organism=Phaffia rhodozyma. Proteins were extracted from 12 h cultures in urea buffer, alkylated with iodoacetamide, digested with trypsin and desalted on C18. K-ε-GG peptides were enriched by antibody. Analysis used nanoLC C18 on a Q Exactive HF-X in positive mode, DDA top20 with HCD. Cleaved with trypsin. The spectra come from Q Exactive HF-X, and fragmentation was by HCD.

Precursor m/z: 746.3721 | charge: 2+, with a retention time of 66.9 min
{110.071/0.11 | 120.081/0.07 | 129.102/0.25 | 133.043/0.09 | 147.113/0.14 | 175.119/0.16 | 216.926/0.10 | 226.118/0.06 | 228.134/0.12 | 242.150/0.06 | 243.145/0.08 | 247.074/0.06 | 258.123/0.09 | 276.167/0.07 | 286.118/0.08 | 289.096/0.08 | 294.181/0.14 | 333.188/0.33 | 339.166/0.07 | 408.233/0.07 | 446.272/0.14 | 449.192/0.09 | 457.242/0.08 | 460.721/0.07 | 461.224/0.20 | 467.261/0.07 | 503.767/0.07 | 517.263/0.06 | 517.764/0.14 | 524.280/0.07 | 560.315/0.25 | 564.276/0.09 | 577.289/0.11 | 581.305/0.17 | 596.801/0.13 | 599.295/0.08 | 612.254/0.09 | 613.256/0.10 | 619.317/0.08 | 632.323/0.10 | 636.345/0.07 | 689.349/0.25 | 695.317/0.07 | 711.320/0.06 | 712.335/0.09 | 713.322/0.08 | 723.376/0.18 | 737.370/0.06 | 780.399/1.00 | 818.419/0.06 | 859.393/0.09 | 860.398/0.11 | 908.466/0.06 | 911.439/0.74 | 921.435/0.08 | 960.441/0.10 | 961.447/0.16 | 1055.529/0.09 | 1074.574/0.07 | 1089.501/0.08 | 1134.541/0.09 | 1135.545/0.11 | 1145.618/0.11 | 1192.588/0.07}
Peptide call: [Gln->pyro-Glu]-QLNK[GG]MGYNIGTR
Est. probability: 99%
Next best: nothing close
Elemental formula: C63H102N20O20S
Theoretical neutral mass: 1490.7300 Da
Mass error: -0.2 ppm
Cleavages seen: 9 of 11
Protein match: Trafficking protein particle complex subunit BET3 (A0A0F7SHX3)
Position in protein: 51-62
Annotated peaks: 175.119 = y1 +R, 276.167 = y2 +T, 333.188 = y3 +G, 446.272 = y4 +I, 560.315 = y5 +N, 723.376 = y6 +Y, 780.399 = y7 +G, 911.439 = y8 +M, 577.289 = y9 2+ +K[GG], 339.166 = b3 +[Gln->pyro-Glu]-QLN, 581.305 = b4 +K[GG], 564.276 = b4-NH3, 695.317 = b5-NH3, 737.370 = precursor-H2O 2+, 228.134 = int. LN